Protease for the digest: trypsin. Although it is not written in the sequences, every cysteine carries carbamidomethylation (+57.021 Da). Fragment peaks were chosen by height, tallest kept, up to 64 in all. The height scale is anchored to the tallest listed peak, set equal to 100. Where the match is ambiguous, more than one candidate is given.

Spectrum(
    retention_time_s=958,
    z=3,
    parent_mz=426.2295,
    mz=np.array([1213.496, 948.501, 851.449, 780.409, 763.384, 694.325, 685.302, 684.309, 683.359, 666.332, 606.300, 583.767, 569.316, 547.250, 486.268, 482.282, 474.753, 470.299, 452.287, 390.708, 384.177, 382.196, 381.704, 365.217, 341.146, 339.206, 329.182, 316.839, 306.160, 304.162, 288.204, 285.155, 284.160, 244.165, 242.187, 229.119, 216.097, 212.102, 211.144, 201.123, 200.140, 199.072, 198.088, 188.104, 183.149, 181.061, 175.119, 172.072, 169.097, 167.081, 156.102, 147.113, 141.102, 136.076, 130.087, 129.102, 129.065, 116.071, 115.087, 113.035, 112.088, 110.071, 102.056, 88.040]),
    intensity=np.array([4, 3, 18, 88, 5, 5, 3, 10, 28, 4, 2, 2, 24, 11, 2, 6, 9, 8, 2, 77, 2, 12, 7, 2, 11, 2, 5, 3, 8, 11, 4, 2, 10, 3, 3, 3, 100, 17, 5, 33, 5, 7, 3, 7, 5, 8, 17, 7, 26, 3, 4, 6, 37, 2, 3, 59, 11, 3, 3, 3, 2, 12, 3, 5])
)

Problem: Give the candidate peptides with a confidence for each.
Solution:
1. TNLPAPNSGHIR 0.99

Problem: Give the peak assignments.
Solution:
- y1, 175.119
- y2, 288.204
- y4, 482.282
- y5, 569.316
- y6, 683.359
- y7, 780.409
- y7^2, 390.708
- y8, 851.449
- y9, 948.501
- y9^2, 474.753
- y9^3, 316.839
- b2, 216.097
- b3, 329.182
- y6-NH3, 666.332
- y7-NH3, 763.384
- y7-H2O^2, 381.704
- y7-NH3^2, 382.196
- b2-H2O, 198.088
- b2-NH3, 199.072
- a2, 188.104
- PA-CO internal, 141.102
- PA internal, 169.097
- LP-CO internal, 183.149
- LP internal, 211.144
- PN internal, 212.102
- PNSGHI internal, 606.300
- immonium H, 110.071
- immonium R-NH3, 112.088